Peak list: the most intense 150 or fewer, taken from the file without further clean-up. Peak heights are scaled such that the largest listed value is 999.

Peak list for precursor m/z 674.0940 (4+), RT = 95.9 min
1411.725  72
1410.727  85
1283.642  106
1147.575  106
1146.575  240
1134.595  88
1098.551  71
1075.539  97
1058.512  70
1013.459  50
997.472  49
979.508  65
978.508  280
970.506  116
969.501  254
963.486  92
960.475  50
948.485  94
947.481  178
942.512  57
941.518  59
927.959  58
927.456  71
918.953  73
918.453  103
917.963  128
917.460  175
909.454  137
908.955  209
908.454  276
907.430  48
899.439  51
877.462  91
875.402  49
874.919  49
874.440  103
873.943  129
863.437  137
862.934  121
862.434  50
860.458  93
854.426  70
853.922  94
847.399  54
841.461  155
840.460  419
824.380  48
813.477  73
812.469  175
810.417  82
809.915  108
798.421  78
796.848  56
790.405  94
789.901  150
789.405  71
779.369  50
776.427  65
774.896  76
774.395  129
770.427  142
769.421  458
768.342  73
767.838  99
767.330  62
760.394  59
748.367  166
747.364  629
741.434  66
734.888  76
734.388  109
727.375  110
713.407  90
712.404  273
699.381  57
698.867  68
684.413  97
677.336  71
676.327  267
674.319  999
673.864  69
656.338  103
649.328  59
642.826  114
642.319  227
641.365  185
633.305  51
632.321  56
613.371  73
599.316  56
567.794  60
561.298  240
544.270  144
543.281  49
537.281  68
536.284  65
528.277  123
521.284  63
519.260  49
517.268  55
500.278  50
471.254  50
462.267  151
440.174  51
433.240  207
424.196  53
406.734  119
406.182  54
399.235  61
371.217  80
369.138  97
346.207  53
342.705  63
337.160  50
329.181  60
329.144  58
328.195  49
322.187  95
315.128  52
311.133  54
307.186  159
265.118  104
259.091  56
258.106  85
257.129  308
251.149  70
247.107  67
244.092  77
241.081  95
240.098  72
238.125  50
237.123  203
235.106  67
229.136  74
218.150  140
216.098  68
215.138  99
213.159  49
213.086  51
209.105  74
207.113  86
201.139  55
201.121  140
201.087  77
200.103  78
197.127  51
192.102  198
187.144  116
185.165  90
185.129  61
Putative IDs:
- LERELAGAEEQALHAQSIADQSQAK 99%
Modifications: none | Elemental formula: C112H185N35O42 | Error: +2.0 ppm | Matched intensity: 61% | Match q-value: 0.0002 | Protein match: Lamin-1 (lmn-1, Q21443) | Position in protein: 137-161 | Measured neutral mass: 2692.347 Da | Stretches of unproven order: L1-R3, A24-K25
Peak labels: [(218.150, "y2"), (346.207, "y3"), (433.240, "y4"), (561.298, "y5"), (676.327, "y6"), (747.364, "y7"), (860.458, "y8"), (947.481, "y9"), (1075.539, "y10"), (1146.575, "y11"), (1283.642, "y12"), (642.319, "y12++"), (698.867, "y13++"), (734.388, "y14++"), (798.421, "y15++"), (862.934, "y16++"), (927.456, "y17++"), (399.235, "b3"), (528.277, "b4"), (641.365, "b5"), (712.404, "b6"), (769.421, "b7"), (840.460, "b8"), (969.501, "b9"), (1098.551, "b10"), (649.328, "b12++"), (1410.727, "b13"), (774.395, "b14++"), (809.915, "b15++"), (873.943, "b16++"), (917.460, "b17++"), (201.121, "y2-NH3"), (329.181, "y3-NH3"), (544.270, "y5-NH3"), (1058.512, "y10-NH3"), (789.405, "y15-H2O++"), (789.901, "y15-NH3++"), (853.922, "y16-H2O++"), (908.454, "b17-H2O++"), (215.138, "a2"), (613.371, "a5"), (812.469, "a8"), (185.129, "internal LA"), (200.103, "internal QA"), (201.087, "internal AE"), (209.105, "internal HA"), (216.098, "internal QS"), (241.081, "internal EE-H2O"), (244.092, "internal DQ"), (251.149, "internal LH"), (259.091, "internal EE"), (311.133, "internal EQA-H2O"), (315.128, "internal ADQ"), (322.187, "internal ALH"), (329.144, "internal EQA"), (337.160, "internal HAQ"), (424.196, "internal HAQS"), (642.826, "y12++ iso1"), (677.336, "y6 iso1"), (713.407, "b6 iso1"), (734.888, "y14++ iso1"), (748.367, "y7 iso1"), (770.427, "b7 iso1"), (774.896, "b14++ iso1"), (790.405, "y15-NH3++ iso1"), (810.417, "b15++ iso1"), (813.477, "a8 iso1"), (841.461, "b8 iso1"), (854.426, "y16-H2O++ iso1"), (863.437, "y16++ iso1"), (874.440, "b16++ iso1"), (908.955, "b17-H2O++ iso1"), (909.454, "b17-H2O++ iso2"), (917.963, "b17++ iso1"), (927.959, "y17++ iso1"), (948.485, "y9 iso1"), (970.506, "b9 iso1"), (1147.575, "y11 iso1"), (1411.725, "b13 iso1")]

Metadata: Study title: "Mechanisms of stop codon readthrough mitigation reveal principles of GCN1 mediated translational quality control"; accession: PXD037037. Organisms in this study: Caenorhabditis elegans and Homo sapiens. Peptides were generated by digestion with trypsin. Fragmentation: HCD; instrument: Q Exactive HF.